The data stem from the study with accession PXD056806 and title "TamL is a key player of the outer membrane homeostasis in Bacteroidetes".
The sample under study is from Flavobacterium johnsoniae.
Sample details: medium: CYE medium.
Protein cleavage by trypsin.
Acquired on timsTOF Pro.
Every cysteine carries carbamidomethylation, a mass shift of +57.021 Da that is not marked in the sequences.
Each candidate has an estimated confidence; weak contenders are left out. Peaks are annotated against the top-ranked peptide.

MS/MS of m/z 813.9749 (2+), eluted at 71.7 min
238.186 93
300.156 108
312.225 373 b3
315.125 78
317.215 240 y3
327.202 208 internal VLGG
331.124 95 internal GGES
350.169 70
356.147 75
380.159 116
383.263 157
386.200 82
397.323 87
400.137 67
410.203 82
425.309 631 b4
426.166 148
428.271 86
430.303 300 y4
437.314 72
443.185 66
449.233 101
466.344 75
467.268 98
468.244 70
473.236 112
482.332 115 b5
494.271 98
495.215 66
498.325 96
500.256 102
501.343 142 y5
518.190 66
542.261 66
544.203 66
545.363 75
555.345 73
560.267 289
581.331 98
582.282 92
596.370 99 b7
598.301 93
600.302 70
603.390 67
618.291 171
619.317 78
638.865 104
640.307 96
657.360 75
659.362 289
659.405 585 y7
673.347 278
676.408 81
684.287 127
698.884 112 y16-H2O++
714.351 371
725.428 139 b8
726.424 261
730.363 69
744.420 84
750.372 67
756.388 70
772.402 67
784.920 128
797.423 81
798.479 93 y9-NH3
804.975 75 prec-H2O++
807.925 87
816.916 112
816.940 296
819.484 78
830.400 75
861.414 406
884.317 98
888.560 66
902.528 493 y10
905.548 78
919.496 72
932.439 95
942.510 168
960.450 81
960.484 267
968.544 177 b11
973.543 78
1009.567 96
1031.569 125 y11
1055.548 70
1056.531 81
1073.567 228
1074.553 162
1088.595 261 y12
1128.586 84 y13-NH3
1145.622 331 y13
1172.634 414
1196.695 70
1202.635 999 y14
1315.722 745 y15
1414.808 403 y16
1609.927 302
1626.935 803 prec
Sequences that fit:
1. LVVLGGGESGVGTAILGK (confidence 99%)
Modifications: none; Calculated mass: 1625.9352 Da; Precursor mass error: +0.0 ppm; Cleavages seen: 11 of 17; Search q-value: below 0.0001; Protein match: UDP-N-acetylmuramoylalanine--D-glutamate ligase (murD, A0A1J7CK56); Position in protein: 3-20; Species: Flavobacterium johnsoniae; Residues whose order the peaks leave open: L1-V2, S9-V11, G12-T13, L16-K18